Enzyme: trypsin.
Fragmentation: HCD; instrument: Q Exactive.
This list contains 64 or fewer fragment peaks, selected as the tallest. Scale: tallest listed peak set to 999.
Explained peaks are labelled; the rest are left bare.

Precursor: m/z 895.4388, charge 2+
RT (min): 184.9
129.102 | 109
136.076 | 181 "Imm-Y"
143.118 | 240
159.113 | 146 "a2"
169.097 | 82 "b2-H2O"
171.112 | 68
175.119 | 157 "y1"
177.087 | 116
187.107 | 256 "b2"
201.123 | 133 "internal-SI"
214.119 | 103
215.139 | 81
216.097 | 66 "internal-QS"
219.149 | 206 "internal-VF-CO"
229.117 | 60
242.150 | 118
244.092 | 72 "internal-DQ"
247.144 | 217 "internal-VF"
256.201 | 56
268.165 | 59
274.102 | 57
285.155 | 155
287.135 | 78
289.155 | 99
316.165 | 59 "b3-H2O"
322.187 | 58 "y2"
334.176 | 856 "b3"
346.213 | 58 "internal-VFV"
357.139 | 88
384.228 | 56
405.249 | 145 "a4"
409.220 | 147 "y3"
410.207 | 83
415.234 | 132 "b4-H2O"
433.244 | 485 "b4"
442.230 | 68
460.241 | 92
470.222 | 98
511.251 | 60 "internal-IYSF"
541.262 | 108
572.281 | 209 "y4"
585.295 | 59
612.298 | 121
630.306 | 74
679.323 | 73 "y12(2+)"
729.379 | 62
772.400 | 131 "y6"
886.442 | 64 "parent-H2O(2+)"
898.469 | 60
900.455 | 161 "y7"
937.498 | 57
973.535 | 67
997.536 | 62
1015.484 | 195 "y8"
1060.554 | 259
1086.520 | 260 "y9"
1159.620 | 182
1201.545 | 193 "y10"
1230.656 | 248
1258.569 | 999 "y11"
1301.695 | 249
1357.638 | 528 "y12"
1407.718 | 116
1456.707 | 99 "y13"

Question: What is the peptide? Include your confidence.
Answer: SVFVVGDADQSIYSFR - 99%